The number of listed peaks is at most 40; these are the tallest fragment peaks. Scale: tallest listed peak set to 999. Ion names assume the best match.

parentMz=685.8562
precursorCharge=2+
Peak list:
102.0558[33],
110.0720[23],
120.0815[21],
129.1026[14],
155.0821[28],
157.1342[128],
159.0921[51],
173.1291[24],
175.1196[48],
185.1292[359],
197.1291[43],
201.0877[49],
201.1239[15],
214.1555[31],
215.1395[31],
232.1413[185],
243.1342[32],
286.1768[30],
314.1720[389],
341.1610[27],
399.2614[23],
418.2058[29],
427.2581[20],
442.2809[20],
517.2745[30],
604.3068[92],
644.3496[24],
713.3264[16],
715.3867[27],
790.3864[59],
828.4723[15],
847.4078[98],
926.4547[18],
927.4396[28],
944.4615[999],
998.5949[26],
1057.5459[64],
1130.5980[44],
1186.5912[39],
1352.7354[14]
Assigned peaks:
* 175.1196 = y1 +R
* 232.1413 = y2 +G
* 418.2058 = y4 +AD
* 517.2745 = y5 +V
* 604.3068 = y6 +S
* 790.3864 = y7 +W
* 847.4078 = y8 +G
* 944.4615 = y9 +P
* 1057.5459 = y10 +L
* 1186.5912 = y11 +E
* 185.1292 = b2 +LA
* 314.1720 = b3 +E
* 427.2581 = b4 +L
* 926.4547 = y9-18
* 927.4396 = y9-17
* 157.1342 = a2
* 286.1768 = a3
* 399.2614 = a4
* 155.0821 = int(PG)
* 201.0877 = int(AE)
* 215.1395 = int(EL-28)
* 243.1342 = int(EL)
* 341.1610 = int(PGW)
* 102.0558 = imm(E)
* 159.0921 = imm(W)
Best match: LAELPGWSVADGR - high
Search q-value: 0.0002
Stretches of unproven order: L1-A2, A10-D11

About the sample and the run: Biological source: Streptomyces rimosus subsp. rimosus. Recorded for this sample: material: cells. The proteins had been digested by trypsin. The instrument was Q Exactive HF. Where isotope peaks gave a fragment's charge, it was converted to its singly charged m/z.